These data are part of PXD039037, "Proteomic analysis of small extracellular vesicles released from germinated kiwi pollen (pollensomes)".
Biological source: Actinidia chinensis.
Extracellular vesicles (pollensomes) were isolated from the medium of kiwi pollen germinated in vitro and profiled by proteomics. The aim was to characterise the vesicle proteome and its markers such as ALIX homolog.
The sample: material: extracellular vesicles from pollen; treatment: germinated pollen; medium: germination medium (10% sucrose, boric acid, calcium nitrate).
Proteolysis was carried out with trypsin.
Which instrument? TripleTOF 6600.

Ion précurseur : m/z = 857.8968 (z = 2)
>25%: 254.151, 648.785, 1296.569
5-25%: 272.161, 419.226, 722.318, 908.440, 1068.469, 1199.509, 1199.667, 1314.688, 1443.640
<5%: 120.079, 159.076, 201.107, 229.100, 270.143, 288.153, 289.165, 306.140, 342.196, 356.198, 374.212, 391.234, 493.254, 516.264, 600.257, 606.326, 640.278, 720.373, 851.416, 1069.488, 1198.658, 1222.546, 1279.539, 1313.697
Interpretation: GTLFPMC[+57.0215]GMNLGFNR - confident, 99%
Mods: carbamidomethylation on C7
Theoretical neutral mass: 1713.7789 Da
Bonds covered: 12 of 14
Order taken from the database: G1-T2, N14-R15
Fragment matches: 120.079 [imm F]; 159.076 [b2+]; 201.107 [internal PM-CO]; 229.100 [internal PM]; 254.151 [b3-H2O+]; 272.161 [b3+]; 289.165 [y2+]; 391.234 [a4+]; 419.226 [b4+]; 493.254 [y4+]; 600.257 [y10++]; 606.326 [y5+]; 640.278 [y11-NH3++]; 648.785 [y11++]; 720.373 [y6+]; 722.318 [y12++]; 851.416 [y7+]; 908.440 [y8+]; 1068.469 [y9+]; 1199.509 [y10+]; 1222.546 [b11+]; 1279.539 [b12+]; 1296.569 [y11+]; 1443.640 [y12+]